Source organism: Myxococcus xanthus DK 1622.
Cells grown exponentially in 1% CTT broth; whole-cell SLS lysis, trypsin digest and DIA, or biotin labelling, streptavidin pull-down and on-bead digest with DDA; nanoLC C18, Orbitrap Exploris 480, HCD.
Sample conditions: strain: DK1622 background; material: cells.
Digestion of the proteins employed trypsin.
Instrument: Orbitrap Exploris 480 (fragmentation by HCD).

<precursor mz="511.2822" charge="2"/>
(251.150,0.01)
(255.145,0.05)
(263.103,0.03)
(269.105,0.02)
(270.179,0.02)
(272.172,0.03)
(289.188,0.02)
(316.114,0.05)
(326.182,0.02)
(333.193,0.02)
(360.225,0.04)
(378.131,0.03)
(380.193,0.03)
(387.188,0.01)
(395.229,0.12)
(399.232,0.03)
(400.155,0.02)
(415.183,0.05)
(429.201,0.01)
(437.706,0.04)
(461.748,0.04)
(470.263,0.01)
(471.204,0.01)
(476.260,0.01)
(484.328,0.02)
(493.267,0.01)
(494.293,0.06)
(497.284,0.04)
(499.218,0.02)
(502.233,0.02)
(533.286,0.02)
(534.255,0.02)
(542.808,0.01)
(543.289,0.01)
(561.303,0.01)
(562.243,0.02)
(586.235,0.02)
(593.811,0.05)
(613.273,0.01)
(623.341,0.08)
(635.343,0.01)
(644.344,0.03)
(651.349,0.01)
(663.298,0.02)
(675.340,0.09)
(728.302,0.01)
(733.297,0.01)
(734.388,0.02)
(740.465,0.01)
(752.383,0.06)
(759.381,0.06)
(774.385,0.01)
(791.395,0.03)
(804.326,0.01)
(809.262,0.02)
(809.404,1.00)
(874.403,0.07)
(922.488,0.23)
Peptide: VLGEEVFTK (secure, 99%)
PTMs: none; Formula: C47H76N10O15; Mass error: +0.7 ppm; Backbone bonds with an ion: 6 of 8; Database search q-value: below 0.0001; From protein: Peptidase, M20 (Glutamate carboxypeptidase) family (MXAN_0543, Q1DEW1); Protein's organism: Myxococcus xanthus; Stretches of unproven order: F7-K9
Matched peaks:
ion	m/z
b3	270.179
int(GEE)	316.114
y3	395.229
int(GEEV)	415.183
int(LGEE)	429.201
y8^2	461.748
y4	494.293
y5	623.341
y6	752.383
y7-H2O	791.395
y7	809.404
y8	922.488